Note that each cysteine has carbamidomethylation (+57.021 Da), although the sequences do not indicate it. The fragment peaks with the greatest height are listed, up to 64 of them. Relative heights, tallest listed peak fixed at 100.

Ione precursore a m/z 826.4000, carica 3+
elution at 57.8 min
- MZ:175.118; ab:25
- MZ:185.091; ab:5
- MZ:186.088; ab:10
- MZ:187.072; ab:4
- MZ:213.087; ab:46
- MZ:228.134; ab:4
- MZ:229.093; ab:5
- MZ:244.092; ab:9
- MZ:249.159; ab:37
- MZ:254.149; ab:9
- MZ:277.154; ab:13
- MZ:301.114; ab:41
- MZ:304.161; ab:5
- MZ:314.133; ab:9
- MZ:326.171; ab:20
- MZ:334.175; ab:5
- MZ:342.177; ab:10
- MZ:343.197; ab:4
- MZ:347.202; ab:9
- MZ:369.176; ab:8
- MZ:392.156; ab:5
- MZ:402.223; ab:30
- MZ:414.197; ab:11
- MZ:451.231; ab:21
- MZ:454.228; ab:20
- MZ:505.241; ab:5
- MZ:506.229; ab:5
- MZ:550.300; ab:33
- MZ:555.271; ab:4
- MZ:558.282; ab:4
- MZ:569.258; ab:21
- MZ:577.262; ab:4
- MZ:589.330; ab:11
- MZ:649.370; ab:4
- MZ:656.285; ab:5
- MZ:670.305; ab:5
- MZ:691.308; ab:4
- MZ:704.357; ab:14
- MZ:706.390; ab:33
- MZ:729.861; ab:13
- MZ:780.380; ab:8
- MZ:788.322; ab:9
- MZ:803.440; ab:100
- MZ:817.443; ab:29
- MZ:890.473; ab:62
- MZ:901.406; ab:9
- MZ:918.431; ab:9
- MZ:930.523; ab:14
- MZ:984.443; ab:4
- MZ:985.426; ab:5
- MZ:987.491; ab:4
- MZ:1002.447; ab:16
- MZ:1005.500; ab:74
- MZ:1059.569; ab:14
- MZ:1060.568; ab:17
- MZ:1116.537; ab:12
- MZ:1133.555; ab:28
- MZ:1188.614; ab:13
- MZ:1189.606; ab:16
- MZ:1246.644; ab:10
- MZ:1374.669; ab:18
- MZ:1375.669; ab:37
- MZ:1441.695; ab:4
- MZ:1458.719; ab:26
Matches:
#1 ANDLYNNLTPDLQDSPGVVFER (99%)
Elemental formula: C108H165N29O38
Share of listed intensity explained: 78%
Bond coverage: 19 of 21
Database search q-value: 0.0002
Protein match: Soluble lytic murein transglycosylase SdpA (sdpA, A0A0H3C7P1)
Protein positions: 250-271
Taxon: Caulobacter vibrioides
Marked peaks: 175.118 (y1); 304.161 (y2); 451.231 (y3); 550.300 (y4); 649.370 (y5); 706.390 (y6); 803.440 (y7); 402.223 (y7(2+)); 890.473 (y8); 1005.500 (y9); 1133.555 (y10); 1246.644 (y11); 1458.719 (y13); 729.861 (y13(2+)); 780.380 (y14(2+)); 186.088 (b2); 301.114 (b3); 414.197 (b4); 577.262 (b5); 691.308 (b6); 918.431 (b8); 1116.537 (b10); 987.491 (y9-H2O); 558.282 (y10-H2O(2+)); 1441.695 (y13-NH3); 788.322 (b7-NH3); 901.406 (b8-NH3); 1002.447 (b9-NH3); 185.091 (internal SP); 213.087 (internal PD); 228.134 (internal NL); 229.093 (internal NN); 244.092 (internal QD); 249.159 (internal LY-CO); 254.149 (internal PGV); 277.154 (internal LY); 314.133 (internal TPD); 326.171 (internal PDL); 342.177 (internal NNL); 392.156 (internal YNN); 454.228 (internal PDLQ); 505.241 (internal LYNN); 569.258 (internal PDLQD); 656.285 (internal PDLQDS)

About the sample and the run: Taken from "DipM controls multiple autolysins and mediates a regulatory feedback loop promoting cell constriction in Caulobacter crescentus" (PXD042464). Sampled organism(s): Caulobacter vibrioides. Recorded for this sample: strain: NA1000 derivative; material: cells; extract: anti-FLAG co-immunoprecipitation after formaldehyde crosslinking. The digesting enzyme was trypsin. Tandem mass spectra were obtained on Q Exactive Plus by means of HCD fragmentation.